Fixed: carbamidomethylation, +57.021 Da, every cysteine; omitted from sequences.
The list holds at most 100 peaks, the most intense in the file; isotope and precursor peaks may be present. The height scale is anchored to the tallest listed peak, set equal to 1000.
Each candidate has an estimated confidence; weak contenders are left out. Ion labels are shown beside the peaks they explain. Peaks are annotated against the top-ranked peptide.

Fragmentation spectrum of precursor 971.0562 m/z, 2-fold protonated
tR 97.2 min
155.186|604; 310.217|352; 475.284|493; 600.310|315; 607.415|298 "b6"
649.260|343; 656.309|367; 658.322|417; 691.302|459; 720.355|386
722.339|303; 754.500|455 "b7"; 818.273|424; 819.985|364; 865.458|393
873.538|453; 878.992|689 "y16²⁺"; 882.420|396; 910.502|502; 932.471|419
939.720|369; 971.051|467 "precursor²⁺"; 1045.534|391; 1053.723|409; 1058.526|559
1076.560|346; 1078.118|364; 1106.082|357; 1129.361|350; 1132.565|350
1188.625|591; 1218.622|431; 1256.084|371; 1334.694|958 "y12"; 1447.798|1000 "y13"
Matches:
#1 LAPVIIFVDEIDSLLGAR, uncertain

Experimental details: Sample species: Arabidopsis thaliana. Proteins were digested with trypsin. Run on maXis.